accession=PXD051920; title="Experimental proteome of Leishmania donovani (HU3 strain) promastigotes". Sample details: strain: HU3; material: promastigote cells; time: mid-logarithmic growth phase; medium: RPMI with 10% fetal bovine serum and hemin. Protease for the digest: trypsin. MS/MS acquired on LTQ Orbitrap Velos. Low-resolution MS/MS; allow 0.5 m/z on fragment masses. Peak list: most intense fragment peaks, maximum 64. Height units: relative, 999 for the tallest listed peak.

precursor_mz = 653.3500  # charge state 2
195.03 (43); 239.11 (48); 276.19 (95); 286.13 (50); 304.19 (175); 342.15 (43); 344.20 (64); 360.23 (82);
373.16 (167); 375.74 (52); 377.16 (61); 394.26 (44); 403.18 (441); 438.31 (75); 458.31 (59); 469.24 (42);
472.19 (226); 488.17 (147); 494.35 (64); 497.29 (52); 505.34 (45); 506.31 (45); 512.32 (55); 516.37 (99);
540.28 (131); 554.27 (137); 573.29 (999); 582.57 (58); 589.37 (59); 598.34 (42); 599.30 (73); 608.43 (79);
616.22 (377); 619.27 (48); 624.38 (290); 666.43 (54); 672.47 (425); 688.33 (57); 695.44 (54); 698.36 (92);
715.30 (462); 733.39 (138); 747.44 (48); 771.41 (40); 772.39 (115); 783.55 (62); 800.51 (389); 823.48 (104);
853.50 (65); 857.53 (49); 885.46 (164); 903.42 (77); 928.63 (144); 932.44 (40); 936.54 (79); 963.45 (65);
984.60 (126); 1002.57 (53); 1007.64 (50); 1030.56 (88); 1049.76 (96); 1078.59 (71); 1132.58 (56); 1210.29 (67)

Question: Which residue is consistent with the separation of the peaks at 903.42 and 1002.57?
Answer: The peaks are 99.15 apart, matching valine (V) with residue mass 99.07.

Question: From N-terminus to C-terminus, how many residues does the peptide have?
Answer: Length: 11 residues.

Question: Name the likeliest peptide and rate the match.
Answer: ETFQQVGLVER
How sure: very high

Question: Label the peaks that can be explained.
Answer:
- 304.19: y2
- 403.18: y3
- 516.37: y4
- 573.29: y5
- 672.47: y6
- 800.51: y7
- 928.63: y8
- 506.31: b4
- 733.39: b6
- 903.42: b8
- 1002.57: b9
- 286.13: y2-18
- 783.55: y7-17
- 360.23: b3-18
- 488.17: b4-18
- 616.22: b5-18
- 715.30: b6-18
- 772.39: b7-18
- 885.46: b8-18
- 984.60: b9-18

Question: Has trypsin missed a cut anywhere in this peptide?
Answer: No.

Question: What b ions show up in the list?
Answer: b4, b6, b8 and b9.